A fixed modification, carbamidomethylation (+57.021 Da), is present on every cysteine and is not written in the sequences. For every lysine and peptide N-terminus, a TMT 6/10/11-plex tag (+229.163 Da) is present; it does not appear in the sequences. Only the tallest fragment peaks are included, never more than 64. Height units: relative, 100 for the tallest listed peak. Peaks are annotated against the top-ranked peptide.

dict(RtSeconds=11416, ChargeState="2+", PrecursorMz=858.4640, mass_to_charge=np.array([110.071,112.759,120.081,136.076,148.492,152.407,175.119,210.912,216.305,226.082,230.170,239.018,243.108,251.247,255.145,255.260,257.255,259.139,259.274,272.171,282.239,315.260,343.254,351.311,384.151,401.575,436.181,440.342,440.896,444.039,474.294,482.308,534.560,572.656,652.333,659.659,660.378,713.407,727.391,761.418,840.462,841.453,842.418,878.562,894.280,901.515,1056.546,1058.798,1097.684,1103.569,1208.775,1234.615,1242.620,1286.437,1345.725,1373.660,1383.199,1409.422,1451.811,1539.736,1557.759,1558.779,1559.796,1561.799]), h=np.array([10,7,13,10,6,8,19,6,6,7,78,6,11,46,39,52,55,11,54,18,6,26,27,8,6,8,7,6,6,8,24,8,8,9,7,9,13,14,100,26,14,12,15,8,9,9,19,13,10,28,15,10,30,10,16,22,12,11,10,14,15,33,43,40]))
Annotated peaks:
mz,ion
175.119,y1 +R
272.171,y2 +P
482.308,y4 +PI
727.391,y7 +GGM
842.418,y8 +D
1056.546,y10 +TI
1242.620,y11 +W
1373.660,y12 +M
343.254,b1 +L
474.294,b2 +M
660.378,b3 +W
761.418,b4 +T
1103.569,b8
1234.615,b9 +M
255.145,y2-NH3
315.260,a1
230.170,tag ion
Candidates:
#1 LMWTIDGGMPIPR | 0.99
Modifications: only the fixed ones | Formula: C75[13C]4H127N18[15N]O19S2 | Monoisotopic mass: 1714.9102 Da | Error: +1.9 ppm | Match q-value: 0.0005 | Protein: Nuclear protein MDM1 (MGAL_10B091164, A0A8B6FBF4) | Position in protein: 295-307 | Species: Mytilus galloprovincialis | Stretches of unproven order: P10-I11

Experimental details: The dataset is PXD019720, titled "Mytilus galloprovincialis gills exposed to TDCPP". The biological material was derived from Mytilus galloprovincialis. Experimental condition: run type: fraction series; material: gills; mixed conditions: control, solvent control (acetone) and TDCPP 10 µg/L at 7 and 28 days; extract: high pH reversed-phase peptide fraction; fraction: fraction 8. The peptides come from proteins digested with trypsin. Instrument = LTQ Orbitrap Elite.